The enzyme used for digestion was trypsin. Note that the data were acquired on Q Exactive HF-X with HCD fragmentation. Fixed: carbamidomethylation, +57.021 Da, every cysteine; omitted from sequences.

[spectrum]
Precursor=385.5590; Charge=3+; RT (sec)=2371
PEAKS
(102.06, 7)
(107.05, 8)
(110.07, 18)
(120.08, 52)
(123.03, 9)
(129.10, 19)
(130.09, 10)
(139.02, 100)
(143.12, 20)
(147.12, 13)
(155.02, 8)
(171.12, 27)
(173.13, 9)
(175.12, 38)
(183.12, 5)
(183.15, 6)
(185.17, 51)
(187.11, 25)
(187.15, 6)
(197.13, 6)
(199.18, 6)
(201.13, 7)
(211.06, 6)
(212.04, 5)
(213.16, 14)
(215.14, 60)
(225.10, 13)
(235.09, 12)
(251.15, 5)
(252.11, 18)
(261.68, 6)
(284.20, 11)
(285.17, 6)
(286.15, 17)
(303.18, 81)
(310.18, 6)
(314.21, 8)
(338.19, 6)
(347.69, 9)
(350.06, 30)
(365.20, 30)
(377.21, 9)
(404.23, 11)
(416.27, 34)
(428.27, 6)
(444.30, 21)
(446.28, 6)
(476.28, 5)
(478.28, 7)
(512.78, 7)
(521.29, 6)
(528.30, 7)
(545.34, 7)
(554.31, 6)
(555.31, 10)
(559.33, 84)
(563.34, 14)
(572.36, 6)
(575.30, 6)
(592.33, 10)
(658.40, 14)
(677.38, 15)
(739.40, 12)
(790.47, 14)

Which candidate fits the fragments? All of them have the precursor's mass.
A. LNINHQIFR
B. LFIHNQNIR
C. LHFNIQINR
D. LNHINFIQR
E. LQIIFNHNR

It's D: LNHINFIQR. Matches among the b and y ions: 4 for A, 3 for B, 4 for C, 11 for D and 2 for E.

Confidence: confident, 99%
Peak assignments: 175.12 = y1; 303.18 = y2; 416.27 = y3; 563.34 = y4; 677.38 = y5; 790.47 = y6; 521.29 = y8++; 365.20 = b3; 478.28 = b4; 592.33 = b5; 739.40 = b6; 285.17 = y2-H2O; 286.15 = y2-NH3; 512.78 = y8-NH3++; 575.30 = b5-NH3; 110.07 = imm(H); 120.08 = imm(F)